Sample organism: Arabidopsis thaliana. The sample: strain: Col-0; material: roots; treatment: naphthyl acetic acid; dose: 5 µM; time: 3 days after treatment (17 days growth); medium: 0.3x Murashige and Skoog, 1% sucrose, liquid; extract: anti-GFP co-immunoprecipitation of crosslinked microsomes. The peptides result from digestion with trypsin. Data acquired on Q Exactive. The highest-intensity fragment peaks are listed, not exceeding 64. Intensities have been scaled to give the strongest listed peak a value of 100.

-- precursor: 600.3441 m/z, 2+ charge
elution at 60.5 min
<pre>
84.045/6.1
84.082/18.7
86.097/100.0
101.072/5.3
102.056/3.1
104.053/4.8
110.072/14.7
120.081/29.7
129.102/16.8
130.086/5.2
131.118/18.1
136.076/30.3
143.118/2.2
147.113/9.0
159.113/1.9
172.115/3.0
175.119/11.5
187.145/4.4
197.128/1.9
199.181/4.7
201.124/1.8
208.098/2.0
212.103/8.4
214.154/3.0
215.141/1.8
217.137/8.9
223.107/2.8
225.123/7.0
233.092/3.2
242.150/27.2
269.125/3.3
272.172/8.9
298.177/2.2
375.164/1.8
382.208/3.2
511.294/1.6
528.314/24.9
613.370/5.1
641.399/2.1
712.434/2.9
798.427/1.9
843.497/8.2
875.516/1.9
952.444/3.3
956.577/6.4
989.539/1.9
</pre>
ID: LPNYVVIEPR - 99%
Modifications: none
Mass error: +2.2 ppm
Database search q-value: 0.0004
Source protein: Non-specific phospholipase C3 (NPC3, Q9SRQ6)
Protein positions: 242-251
Organism: Arabidopsis thaliana
Neutral mass: 1198.674 Da
Ion assignments: 175.119 is y1, 272.172 is y2, 613.370 is y5, 712.434 is y6, 989.539 is y8, 375.164 is internal PNY, 84.045 is Imm-E-H2O, 86.097 is Imm-L/I, 102.056 is Imm-E, 136.076 is Imm-Y
Probable co-eluting peptide: LQITTLPNGLK (2+, m/z 599.36): 147.113 is y1, 242.150 is b2, 528.314 is y5, 641.399 is y6, 843.497 is y8, 956.577 is y9